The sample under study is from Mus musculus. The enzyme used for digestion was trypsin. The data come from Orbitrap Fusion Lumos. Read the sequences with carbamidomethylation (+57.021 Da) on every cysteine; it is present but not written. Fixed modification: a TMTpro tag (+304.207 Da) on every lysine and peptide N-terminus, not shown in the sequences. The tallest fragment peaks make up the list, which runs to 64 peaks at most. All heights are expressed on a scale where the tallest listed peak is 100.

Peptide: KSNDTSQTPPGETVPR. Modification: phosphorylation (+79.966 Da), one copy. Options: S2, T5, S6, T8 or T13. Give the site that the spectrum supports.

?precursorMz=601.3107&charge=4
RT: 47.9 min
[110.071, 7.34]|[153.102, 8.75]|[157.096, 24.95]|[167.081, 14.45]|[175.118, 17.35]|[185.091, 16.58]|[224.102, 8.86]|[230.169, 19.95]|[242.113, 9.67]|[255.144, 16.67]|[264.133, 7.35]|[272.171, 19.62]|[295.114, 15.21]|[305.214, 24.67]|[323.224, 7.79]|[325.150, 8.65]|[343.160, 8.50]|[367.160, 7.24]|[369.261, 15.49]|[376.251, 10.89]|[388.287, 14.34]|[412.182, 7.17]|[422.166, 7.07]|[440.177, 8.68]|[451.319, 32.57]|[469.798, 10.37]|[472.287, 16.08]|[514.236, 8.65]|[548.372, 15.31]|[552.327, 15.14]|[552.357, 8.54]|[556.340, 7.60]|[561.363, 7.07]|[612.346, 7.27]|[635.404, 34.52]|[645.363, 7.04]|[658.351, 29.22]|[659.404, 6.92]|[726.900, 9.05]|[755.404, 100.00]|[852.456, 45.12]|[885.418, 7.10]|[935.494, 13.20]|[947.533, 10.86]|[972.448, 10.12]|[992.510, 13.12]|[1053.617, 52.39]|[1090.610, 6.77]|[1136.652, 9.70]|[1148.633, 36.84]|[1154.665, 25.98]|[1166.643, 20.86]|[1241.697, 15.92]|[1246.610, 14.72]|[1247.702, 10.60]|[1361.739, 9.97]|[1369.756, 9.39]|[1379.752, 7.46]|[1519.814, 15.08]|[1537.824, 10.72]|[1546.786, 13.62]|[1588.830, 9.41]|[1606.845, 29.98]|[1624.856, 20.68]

site: T8 | peptide: KSNDTSQT[Phospho]PPGETVPR. The ion evidence from b6 at 1241.697 and b7 at 1369.756 matches a modified T8 and not a modification on S6. T8, not T5, is consistent with b5 at 1154.665, b6 at 1241.697 and b7 at 1369.756. The ions y4 at 472.287, y6 at 658.351 and y7 at 755.404 fit T8 and not T13.

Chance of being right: 0.95
Peak labels: y1 at 175.118 | y2-NH3 at 255.144 | y2 at 272.171 | tag ion at 305.214 | b1^2 at 369.261 | b3^2 at 469.798 | y4 at 472.287 | b6-H2O^2 at 612.346 | y6 at 658.351 | b8-H3PO4^2 at 726.900 | y7 at 755.404 | y8 at 852.456 | y9-H3PO4 at 935.494 | b4 at 1053.617 | b5-H2O at 1136.652 | b5 at 1154.665 | b6 at 1241.697 | b7 at 1369.756